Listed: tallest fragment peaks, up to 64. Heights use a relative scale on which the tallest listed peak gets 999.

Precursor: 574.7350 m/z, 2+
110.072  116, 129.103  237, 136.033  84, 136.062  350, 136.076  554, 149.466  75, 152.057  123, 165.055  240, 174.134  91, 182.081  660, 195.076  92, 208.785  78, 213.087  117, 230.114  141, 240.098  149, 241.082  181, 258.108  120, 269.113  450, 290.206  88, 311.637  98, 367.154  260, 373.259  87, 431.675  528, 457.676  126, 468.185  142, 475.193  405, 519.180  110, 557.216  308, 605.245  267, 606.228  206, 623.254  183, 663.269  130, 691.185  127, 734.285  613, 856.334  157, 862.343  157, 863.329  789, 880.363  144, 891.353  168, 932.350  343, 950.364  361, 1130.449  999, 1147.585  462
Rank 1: QENNHQESY
Confidence: near certain, 99%
Modified residues: none; Elemental formula: C46H65N15O20; Monoisotopic mass: 1147.4530 Da; Mass error: +2.1 ppm; Matched intensity: 61%; Protein match: Transcription factor ETV6 (ETV6, P41212); Protein's organism: Homo sapiens; Observed mass: 1147.455 Da; Residues the ladder does not order: Q1-E2, Q6-E7
What each peak is: b7-NH3 (863.329) | y1 (182.081) | b6-NH3 (734.285) | imm(Y) (136.076) | b7-H2O 2+ (431.675) | y2 (269.113) | b8-H2O 2+ (475.193) | b8-NH3 (950.364) | b5-H2O (605.245) | b6-H2O 2+ (367.154) | b5-NH3 (606.228) | b5 (623.254) | b2-NH3 (241.082) | y7 (891.353) | b7-H2O (862.343) | b2-H2O (240.098) | b7 (880.363) | b4-H2O (468.185) | a2 (230.114) | y5 (663.269) | b2 (258.108) | imm(H) (110.072)

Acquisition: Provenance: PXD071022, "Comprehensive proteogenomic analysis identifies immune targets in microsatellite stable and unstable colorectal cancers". The analysed material came from Homo sapiens. Recorded for this sample: material: primary tumor tissue (sigmoid colon); clinical group: colon adenocarcinoma; extract: HLA class I peptides (W6/32 immunoprecipitation). These peptides were analyzed without prior protease digestion. Instrument of acquisition: Orbitrap Ascend.